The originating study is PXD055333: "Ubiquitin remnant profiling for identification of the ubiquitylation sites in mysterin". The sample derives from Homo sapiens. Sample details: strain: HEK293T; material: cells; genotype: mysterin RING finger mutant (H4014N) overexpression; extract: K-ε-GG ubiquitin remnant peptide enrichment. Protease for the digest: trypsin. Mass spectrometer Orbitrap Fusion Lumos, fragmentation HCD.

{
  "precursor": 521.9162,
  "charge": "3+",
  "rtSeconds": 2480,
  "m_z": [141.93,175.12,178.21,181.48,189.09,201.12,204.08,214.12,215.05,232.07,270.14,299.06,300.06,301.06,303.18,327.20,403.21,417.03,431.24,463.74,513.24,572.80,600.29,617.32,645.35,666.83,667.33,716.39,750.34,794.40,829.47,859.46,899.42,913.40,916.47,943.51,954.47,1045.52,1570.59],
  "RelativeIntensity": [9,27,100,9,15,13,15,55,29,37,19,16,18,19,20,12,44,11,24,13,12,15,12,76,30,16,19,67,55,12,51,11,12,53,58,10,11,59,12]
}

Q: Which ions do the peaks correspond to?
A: y1 175.12, y2 303.18, y3 431.24, y4 617.32, y5 859.46, y6 916.47, y7 1045.52, y8(2+) 572.80, y10(2+) 666.83, b2 232.07, y4-17 600.29, a2 204.08, y10(2+) isotope 667.33

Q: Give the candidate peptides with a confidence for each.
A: AC(+57.02)STVEGK(+114.04)WQQR
Match probability: 0.99

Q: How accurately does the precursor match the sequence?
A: +0.5 ppm, based on a calculated m/z of 521.9159.

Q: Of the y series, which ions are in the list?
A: y1, y2, y3, y4, y5, y6, y7, y8 and y10.

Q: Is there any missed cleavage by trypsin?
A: The peptide contains none.